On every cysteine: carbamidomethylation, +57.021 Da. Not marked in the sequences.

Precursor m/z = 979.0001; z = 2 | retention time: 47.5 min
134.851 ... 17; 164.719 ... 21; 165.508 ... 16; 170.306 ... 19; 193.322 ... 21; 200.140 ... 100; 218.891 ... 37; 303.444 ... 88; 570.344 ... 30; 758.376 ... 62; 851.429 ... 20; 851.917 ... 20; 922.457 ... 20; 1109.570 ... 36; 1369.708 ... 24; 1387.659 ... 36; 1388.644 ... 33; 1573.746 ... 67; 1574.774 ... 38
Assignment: LAAKWYDTHLHTSQASK - 0.90
Mods: none
Formula: C88H133N25O26
Theoretical neutral mass: 1955.9854 Da
Error: +0.1 ppm
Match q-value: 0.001
Protein: Exosome complex exonuclease RRP44 (Dvir\GJ23805, B4LXN5)
Species: Drosophila virilis
Measured neutral mass: 1955.986 Da
Stretches of unproven order: Y6-D7, T8-L10, H11-K17
Fragment annotation:
  570.344 b5
  758.376 y7
  851.429 y14 2+
  922.457 y16 2+
  1109.570 y10
  1387.659 y12
  1573.746 y13

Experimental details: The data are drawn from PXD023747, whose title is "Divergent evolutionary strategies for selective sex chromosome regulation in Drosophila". Origin (species): Drosophila virilis. Sample conditions: treatment: FLAG-only control pull-down; extract: anti-FLAG affinity purification, on-bead tryptic digest. Proteolysis was carried out with trypsin. The spectra come from Q Exactive HF, and fragmentation was by HCD.